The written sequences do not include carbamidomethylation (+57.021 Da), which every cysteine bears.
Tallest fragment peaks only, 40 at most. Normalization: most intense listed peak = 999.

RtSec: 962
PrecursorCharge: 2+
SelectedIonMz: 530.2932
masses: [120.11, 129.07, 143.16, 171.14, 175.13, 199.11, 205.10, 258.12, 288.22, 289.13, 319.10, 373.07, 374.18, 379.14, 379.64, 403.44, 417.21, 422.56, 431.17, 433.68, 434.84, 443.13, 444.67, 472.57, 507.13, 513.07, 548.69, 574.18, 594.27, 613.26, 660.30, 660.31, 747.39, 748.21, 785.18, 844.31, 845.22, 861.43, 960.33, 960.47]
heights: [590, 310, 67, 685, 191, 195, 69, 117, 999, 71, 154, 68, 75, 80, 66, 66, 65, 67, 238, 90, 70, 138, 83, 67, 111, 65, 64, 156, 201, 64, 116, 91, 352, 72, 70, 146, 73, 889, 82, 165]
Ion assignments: 175.13: y1; 288.22: y2; 660.30: y5; 747.39: y6; 374.18: y6(2+); 861.43: y7; 431.17: y7(2+); 960.47: y8; 199.11: b2; 443.13: b8(2+); 844.31: y7-NH3; 171.14: a2; 748.21: y6 13C; 845.22: y7-NH3 13C
Assignment: VVNSKEDIR
Reliability: 0.99
Chemical formula: C44H78N14O16 | Theoretical neutral mass: 1058.5720 Da | Precursor mass error: -0.2 ppm | Explained intensity: 59% | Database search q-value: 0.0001 | Source protein: Succinate--CoA ligase [ADP-forming] subunit beta (sucC, P0A838) | Position in protein: 62-70 | Taxon: Escherichia coli

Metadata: In terms of species, the sample is from Escherichia coli. Conditions of this sample: material: cells. Digestion enzyme: trypsin. The instrument was Orbitrap Fusion Lumos. The fragment scans are low resolution (about ±0.5 m/z).